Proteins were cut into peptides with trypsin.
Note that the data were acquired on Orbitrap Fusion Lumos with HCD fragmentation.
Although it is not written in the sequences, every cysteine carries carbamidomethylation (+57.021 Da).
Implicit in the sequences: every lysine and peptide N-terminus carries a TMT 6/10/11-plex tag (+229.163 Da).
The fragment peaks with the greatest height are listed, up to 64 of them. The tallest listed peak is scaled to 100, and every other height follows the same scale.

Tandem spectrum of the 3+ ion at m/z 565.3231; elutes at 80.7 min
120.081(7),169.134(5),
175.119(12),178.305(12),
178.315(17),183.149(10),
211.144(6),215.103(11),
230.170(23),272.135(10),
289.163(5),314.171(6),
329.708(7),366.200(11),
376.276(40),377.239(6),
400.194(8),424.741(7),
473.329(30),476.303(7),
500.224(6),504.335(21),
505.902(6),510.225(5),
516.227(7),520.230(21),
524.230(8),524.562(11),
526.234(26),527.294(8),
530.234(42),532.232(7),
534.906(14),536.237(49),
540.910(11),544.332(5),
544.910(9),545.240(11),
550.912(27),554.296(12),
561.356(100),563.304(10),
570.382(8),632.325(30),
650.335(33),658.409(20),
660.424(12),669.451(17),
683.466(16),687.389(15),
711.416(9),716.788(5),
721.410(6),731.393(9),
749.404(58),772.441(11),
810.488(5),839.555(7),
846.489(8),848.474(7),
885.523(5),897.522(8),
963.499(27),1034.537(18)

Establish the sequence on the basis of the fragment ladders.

The neutral mass calculated from the precursor m/z 565.3231 and charge 3+ is 1692.947 Da.

With water plus a proton (19.018) as the starting point, the y ladder from the C-terminus reads:
y1 376.276: +357.258 = K(+229.16)
y2 504.335: +128.059 = Q
y3 561.356: +57.021 = G
y4 660.424: +99.068 = V
y ion 846.489: +186.065 = maybe W, or A + D, or E + G; order not shown
Last y ion to MH+: 847.47 = unidentified residues

b fragments, read from the N-terminus, starting with one proton (1.007):
b ion 563.304: +562.297 = maybe F + W, or M(+15.99) + W, after taking off the terminal +229.16; order not shown
b ion 650.335: +87.031 = S
b ion 749.404: +99.069 = V
b ion 848.474: +99.070 = V
b ion 963.499: +115.025 = D
b ion 1034.537: +71.038 = A

Sequence with mass gaps: <562.297>SVVDAVGQK.

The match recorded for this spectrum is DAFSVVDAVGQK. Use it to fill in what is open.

[TMT6plex]-DAF accounts for the 562.297 gap (calc. 562.295).
The whole peptide comes to 1692.945 Da, against 1692.947 measured.

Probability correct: 99%
Labelled peaks: immonium F = 120.081; whole tag = 230.170; internal VVD = 314.171; y1+ = 376.276; y2+ = 504.335; y3-NH3+ = 544.332; y3+ = 561.356; b3+ = 563.304; b4-H2O+ = 632.325; b4+ = 650.335; y4+ = 660.424; a5+ = 721.410; b5-H2O+ = 731.393; b5+ = 749.404; y6+ = 846.489; b6+ = 848.474; b7+ = 963.499; b8+ = 1034.537
Likely also present: LTQAELVALPTGPR, charge 3, m/z 565.67; its peaks: y1+ = 175.119; y5+ = 527.294; y7+ = 711.416; b5+ = 772.441; y8+ = 810.488; b6+ = 885.523